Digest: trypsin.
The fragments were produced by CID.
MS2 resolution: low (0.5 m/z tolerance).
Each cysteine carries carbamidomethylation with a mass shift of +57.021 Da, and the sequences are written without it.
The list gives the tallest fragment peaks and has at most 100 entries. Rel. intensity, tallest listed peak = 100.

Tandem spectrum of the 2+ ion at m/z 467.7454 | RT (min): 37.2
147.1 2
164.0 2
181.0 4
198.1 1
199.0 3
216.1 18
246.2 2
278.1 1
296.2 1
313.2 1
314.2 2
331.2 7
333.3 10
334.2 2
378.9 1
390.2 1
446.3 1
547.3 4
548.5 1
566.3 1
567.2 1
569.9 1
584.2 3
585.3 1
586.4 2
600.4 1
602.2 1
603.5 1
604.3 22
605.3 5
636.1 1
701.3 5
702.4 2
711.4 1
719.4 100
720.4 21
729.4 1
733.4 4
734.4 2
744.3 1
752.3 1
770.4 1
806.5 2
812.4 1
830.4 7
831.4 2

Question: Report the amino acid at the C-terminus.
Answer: Residue: lysine (K).

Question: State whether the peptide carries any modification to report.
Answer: The answer is no.

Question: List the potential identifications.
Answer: SQDGTISVK
How sure: confident, 99%

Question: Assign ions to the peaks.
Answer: y7 (719.4), y6 (604.3), y7 isotope (720.4), b2 (216.1), y3 (333.3), y8-NH3 (830.4), b3 (331.2), y7-H2O (701.3), y6 isotope (605.3), y5 (547.3), b2-NH3 (199.0), b6-H2O (584.2), b3-NH3 (314.2), y1 (147.1), y8-NH3 isotope (831.4), y5 isotope (548.5)